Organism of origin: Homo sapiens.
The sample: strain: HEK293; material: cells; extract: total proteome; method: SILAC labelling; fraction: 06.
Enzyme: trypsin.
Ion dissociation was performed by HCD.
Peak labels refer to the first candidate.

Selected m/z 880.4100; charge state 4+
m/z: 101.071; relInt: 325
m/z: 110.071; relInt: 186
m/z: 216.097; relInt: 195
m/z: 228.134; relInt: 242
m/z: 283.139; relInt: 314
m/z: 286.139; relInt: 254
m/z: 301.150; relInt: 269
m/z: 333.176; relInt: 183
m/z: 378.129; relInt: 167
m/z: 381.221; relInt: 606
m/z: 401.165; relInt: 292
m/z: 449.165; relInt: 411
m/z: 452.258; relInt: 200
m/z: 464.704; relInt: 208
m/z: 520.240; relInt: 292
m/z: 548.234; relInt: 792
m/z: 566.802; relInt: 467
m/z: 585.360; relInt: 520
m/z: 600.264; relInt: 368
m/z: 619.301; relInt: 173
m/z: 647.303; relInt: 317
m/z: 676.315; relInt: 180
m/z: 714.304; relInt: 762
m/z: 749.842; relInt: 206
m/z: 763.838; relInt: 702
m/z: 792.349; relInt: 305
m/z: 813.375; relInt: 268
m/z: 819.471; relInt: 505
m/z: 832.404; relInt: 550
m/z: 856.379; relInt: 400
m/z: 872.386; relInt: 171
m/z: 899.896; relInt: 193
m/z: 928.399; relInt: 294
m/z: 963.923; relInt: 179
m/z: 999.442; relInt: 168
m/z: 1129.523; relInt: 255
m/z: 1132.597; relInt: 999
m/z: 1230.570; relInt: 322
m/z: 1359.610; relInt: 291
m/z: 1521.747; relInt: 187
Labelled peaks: y(10) = 1132.597; b(15)²⁺ = 714.304; b(16)²⁺ = 763.838; y(5) = 585.360; y(7) = 819.471; y(10)²⁺ = 566.802; b(18)²⁺ = 856.379; b(12)²⁺ = 600.264; Imm-Q = 101.071; b(17)²⁺ = 792.349; b(9) = 928.399; b(8) = 813.375; internal STP = 286.139; b(9)²⁺ = 464.704; internal QS = 216.097; b(19)²⁺ = 899.896; y(15) = 1521.747; Imm-H = 110.071; b(7) = 676.315; b(20)²⁺ = 963.923; b(21)²⁺ = 999.442
ID: NRGSGFGHN(deam)GVDGNGVGQSQAGSGSTPSEPHPVLEK, probability 90%
Precursor error: -2.8 ppm; Explained intensity: 56%; Protein match: YTH domain-containing family protein 2 (YTHDF2, Q9Y5A9); Protein's organism: Homo sapiens; Precursor neutral mass: 3517.611 Da; Residues whose order the peaks leave open: N1-G7, G10-D12, G13-G15, G22-T26, P27-E29, P30-H31, P32-K36